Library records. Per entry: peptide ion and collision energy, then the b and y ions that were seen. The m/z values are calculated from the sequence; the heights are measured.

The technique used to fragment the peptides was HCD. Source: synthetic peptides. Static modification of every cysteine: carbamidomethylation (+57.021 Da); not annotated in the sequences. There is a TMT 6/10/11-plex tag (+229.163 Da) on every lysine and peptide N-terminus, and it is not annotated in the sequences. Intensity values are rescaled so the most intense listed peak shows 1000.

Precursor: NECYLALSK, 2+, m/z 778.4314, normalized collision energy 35
344.213: 570 [b1], 376.276: 650 [y1], 463.308: 1000 [y2], 473.256: 690 [b2], 576.392: 660 [y3], 633.286: 740 [b3], 647.429: 860 [y4], 760.513: 450 [y5],
796.350: 850 [b4], 909.434: 820 [b5], 923.576: 220 [y6], 980.471: 920 [b6], 1083.607: 220 [y7], 1093.555: 420 [b7], 1180.587: 130 [b8], 1212.650: 120 [y8]

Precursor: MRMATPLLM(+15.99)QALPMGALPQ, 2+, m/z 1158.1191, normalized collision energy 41
147.076: 350 [y1], 244.129: 1000 [y2], 357.213: 60 [y3], 361.211: 40 [b1], 517.312: 60 [b2], 645.850: 240 [b9++], 648.352: 20 [b3], 709.880: 270 [b10++],
719.389: 30 [b4], 745.398: 170 [b11++], 801.940: 30 [b12++], 820.437: 50 [b5], 917.490: 10 [b6], 1030.574: 120 [b7], 1143.658: 80 [b8], 1290.693: 20 [b9]

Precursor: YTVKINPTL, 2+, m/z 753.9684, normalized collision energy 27
233.150: 20 [y2], 330.202: 180 [y3], 393.234: 120 [b1], 444.245: 60 [y4], 475.807: 100 [b4++], 494.281: 40 [b2], 532.349: 180 [b5++], 589.371: 1000 [b6++],
593.350: 50 [b3], 637.897: 90 [b7++], 688.421: 500 [b8++], 914.587: 40 [y6], 950.608: 30 [b4], 1013.656: 20 [y7], 1063.692: 40 [b5], 1114.703: 50 [y8],
1177.734: 90 [b6]